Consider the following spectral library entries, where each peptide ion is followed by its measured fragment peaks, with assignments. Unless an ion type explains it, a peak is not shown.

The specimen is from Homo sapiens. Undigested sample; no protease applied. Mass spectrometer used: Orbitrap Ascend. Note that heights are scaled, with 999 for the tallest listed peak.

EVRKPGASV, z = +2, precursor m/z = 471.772
201.1234 (22) = a(2)+
205.1184 (27) = y(2)+
430.2305 (12) = y(5)+
513.3138 (24) = b(4)+
710.4319 (15) = a(7)+
714.4274 (29) = y(7)+
720.4108 (51) = b(7)-H2O+
738.4258 (28) = b(7)+
807.4478 (46) = b(8)-H2O+
813.4933 (87) = y(8)+
825.4572 (48) = b(8)+
942.5344 (999) = precursor+
Confidence in the match: high, 99%

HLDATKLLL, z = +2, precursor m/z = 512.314
110.0712 (147) = H immonium
132.1018 (89) = y(1)+
223.1554 (164) = a(2)+
227.1755 (38) = y(2)-H2O+
245.1861 (172) = y(2)+
251.1501 (191) = b(2)+
520.2532 (49) = b(5)-H2O+
538.2625 (58) = b(5)+
648.3415 (38) = b(6)-H2O+
666.3571 (147) = b(6)+
761.4291 (371) = b(7)-H2O+
773.4775 (141) = y(7)+
864.5308 (319) = a(8)+
886.5654 (42) = y(8)+
892.5236 (289) = b(8)+
1023.6180 (999) = precursor+
Confidence in the match: high, 99%